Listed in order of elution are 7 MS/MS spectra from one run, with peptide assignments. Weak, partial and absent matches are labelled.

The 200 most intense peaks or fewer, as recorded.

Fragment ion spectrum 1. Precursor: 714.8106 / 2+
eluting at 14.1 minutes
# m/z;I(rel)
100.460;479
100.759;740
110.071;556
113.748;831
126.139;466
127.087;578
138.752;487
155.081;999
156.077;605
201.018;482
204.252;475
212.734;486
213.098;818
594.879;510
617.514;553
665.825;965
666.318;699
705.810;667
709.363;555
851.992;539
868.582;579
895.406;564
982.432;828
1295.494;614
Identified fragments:
ion	m/z
b(2)	155.081
y(11)	982.432
y(2)	213.098
precursor-H2O++	705.810
y(1)	156.077
a(2)	127.087
y(10)	895.406
H immonium	110.071
Best match: GPYESGSGHSSGLGH
Posterior probability: 0.90
Not ruled out: none found
Mods: none; Mass error: +0.1 ppm; Bonds covered: 5 of 14; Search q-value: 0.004; Cleavage: one end was not made by the enzyme; Stretches of unproven order: G1-P2, Y3-E4, G6-L13

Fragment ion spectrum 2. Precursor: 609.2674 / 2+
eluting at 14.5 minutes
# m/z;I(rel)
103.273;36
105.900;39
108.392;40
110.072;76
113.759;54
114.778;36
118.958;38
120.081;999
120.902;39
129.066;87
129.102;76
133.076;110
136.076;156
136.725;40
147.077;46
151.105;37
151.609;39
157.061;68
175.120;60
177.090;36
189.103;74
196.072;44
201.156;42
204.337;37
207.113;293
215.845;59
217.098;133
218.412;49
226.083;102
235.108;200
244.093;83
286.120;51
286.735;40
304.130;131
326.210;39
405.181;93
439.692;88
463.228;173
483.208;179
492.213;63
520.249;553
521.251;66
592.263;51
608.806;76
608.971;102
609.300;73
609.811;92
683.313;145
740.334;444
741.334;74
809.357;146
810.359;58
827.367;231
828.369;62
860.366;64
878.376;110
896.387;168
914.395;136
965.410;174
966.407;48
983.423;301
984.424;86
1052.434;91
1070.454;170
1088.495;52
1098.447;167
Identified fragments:
ion	m/z
F immonium	120.081
y(6)	520.249
y(8)	740.334
y(11)	983.423
a(2)	207.113
y(9)	827.367
b(2)	235.108
y(11)-H2O++	483.208
y(11)-H2O	965.410
y(5)	463.228
y(12)	1070.454
y(10)-H2O	896.387
Y immonium	136.076
y(9)-H2O	809.357
y(7)	683.313
y(10)	914.395
b(2)-H2O	217.098
b(3)	304.130
int(SS[Dehydrated]S-H2O)	226.083
y(9)-H2O++	405.181
y(12)-H2O	1052.434
int(SS[Dehydrated]-CO)	129.066
y(11) M+1	984.424
int(SS[Dehydrated]S)	244.093
y(8) M+1	741.334
int(SS[Dehydrated])	157.061
y(6) M+1	521.251
y(11)++	492.213
y(9) M+1	828.369
y(1)	175.120
y(9)-H2O M+1	810.359
b(3)-H2O	286.120
y(11)-H2O M+1	966.407
Best match: FSS[Dehydrated]SSGYGGGSSR
Posterior probability: 0.35
Not ruled out: FSSSS[Dehydrated]GYGGGSSR, probability 0.35; FSSS[Dehydrated]SGYGGGSSR, probability 0.15
The fragments leave the site open.

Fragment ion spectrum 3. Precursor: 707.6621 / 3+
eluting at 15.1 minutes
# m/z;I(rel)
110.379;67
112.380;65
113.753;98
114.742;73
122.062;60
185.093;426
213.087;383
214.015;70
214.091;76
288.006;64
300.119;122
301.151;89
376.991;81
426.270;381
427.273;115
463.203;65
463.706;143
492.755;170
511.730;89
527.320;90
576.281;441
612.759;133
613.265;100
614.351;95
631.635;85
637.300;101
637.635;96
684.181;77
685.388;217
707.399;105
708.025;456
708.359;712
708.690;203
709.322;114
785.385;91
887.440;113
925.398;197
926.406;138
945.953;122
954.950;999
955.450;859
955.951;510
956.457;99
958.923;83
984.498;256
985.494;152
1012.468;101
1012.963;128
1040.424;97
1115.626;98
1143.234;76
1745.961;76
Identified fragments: nothing assigned
Best match: not identified

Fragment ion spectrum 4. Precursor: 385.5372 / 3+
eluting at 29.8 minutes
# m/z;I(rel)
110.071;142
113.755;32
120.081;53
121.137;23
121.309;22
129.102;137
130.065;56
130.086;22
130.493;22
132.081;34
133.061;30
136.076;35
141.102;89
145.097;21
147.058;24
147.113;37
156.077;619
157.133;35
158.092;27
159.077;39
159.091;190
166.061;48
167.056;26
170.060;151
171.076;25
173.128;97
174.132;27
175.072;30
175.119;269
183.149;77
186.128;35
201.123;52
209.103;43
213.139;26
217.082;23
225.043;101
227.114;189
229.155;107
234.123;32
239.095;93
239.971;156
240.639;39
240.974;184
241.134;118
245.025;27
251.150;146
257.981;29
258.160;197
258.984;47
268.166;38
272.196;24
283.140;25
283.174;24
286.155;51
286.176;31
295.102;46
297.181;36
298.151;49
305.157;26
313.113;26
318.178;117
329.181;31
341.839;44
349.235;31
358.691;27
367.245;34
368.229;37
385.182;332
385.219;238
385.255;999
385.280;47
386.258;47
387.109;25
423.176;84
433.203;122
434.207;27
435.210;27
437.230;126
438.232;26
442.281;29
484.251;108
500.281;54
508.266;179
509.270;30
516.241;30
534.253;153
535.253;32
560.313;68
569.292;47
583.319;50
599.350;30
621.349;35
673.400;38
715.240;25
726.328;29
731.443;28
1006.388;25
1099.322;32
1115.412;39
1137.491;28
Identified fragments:
ion	m/z
W immonium	159.091
b(4)	508.266
y(5)	534.253
b(2)	251.150
H immonium	110.071
y(1)-H2O	129.102
b(3)	437.230
y(4)	433.203
y(3)	318.178
int(AIT-H2O)	268.166
y(1)	147.113
b(5)	621.349
y(5) M+1	535.253
int(AIT)	286.176
y(5)-H2O	516.241
b(4) M+1	509.270
y(4) M+1	434.207
b(3) M+1	438.232
y(1)-NH3	130.086
Best match: LHWAITDGNK
Posterior probability: 0.99
Not ruled out: none found
Mods: none; Mass error: +1.5 ppm; Bonds covered: 7 of 9; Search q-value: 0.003; Cleavage: one end was not made by the enzyme; Stretches of unproven order: L1-H2, G8-N9

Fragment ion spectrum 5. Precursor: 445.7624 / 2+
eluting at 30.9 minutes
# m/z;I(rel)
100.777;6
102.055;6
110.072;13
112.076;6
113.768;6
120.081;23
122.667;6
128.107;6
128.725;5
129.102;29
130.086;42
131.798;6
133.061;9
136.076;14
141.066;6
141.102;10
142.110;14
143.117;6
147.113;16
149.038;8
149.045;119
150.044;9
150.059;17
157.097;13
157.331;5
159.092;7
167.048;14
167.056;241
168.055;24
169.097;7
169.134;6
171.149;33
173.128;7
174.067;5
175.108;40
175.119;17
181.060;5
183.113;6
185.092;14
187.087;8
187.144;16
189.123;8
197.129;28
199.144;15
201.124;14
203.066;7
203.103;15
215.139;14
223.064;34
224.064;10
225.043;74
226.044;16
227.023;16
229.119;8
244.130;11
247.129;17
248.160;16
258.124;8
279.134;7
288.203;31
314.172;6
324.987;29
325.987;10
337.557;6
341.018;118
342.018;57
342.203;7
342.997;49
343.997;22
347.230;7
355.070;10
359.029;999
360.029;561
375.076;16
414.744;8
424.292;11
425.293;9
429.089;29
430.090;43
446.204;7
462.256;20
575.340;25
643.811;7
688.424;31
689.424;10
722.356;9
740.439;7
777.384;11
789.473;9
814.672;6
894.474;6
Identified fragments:
ion	m/z
y(1)-NH3	130.086
a(2)	175.108
y(6)	688.424
y(1)-H2O	129.102
y(5)	575.340
y(4)	462.256
y(1)	147.113
y(2)	248.160
b(2)	203.103
b(2)-H2O	185.092
y(6) M+1	689.424
y(7)	789.473
y(3)	347.230
Best match: TTLLDVTK
Posterior probability: 0.90
Not ruled out: none found
Mods: none; Mass error: -2.0 ppm; Bonds covered: 7 of 7; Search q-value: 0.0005; Cleavage: one end was not made by the enzyme; Stretches of unproven order: none

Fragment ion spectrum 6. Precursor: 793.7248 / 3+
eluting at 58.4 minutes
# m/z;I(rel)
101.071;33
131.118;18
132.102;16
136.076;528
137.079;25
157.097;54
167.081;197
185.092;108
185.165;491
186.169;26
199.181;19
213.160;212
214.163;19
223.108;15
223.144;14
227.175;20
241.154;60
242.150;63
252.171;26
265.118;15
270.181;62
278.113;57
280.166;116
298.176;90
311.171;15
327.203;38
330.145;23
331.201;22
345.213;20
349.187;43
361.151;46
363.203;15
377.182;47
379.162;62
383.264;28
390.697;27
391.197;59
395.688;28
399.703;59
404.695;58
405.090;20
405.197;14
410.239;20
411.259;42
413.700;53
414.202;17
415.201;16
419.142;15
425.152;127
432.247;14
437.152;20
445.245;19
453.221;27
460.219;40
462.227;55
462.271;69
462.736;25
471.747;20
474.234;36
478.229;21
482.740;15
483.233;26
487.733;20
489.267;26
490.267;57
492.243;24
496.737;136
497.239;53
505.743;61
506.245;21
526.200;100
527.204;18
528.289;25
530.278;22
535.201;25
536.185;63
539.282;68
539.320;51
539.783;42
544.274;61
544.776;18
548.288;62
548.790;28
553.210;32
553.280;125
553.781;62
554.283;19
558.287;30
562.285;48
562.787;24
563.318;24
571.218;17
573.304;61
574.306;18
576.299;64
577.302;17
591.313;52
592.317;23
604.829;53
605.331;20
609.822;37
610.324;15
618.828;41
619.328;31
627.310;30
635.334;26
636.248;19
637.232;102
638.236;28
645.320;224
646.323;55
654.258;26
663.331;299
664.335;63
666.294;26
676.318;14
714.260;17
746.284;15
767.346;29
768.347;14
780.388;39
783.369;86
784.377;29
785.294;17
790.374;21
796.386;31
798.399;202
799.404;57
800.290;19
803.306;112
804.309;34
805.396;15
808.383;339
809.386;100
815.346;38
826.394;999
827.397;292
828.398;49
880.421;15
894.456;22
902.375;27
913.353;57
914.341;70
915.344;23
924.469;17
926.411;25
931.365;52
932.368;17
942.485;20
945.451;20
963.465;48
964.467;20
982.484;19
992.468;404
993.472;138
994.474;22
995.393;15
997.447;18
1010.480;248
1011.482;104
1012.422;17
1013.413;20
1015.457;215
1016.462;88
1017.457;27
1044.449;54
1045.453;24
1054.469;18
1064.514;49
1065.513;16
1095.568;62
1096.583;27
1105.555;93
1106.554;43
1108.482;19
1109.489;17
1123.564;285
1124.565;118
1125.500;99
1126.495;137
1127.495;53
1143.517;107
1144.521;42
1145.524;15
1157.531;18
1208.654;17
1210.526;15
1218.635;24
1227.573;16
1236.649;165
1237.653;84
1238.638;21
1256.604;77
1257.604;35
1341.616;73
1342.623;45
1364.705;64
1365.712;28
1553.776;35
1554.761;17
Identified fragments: nothing assigned
Best match: none found

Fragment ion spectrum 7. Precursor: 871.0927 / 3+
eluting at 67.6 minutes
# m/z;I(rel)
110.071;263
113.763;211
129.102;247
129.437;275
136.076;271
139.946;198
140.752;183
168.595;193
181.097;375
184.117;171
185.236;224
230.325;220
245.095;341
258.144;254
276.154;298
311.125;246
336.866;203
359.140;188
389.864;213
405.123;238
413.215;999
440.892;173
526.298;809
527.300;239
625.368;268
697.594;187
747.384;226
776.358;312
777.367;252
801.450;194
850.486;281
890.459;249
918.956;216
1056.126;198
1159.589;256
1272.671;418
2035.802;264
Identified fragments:
ion	m/z
y(3)	413.215
y(4)	526.298
y(10)	1272.671
b(2)-CH4SO	181.097
b(2)	245.095
y(6)	776.358
y(2)	276.154
Y immonium	136.076
y(5)	625.368
H immonium	110.071
y(9)	1159.589
y(2)-H2O	258.144
y(6) M+1	777.367
y(1)-H2O	129.102
y(4) M+1	527.300
b(3)	405.123
int(PC[Carbamidomethyl]T)	359.140
Best match: M[Oxidation]PC[Carbamidomethyl]TEDYLSLILNRLC[Trioxidation]VLHEK
Posterior probability: 0.35
Not ruled out: none found

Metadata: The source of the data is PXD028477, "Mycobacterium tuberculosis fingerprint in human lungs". The study covers Homo sapiens and Mycobacterium tuberculosis H37Rv. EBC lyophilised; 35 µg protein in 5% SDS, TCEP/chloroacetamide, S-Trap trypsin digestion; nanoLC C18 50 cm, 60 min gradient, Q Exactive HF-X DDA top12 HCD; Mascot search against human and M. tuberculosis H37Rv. Enzymatic digestion was performed using trypsin. The measurements were made on Q Exactive HF-X.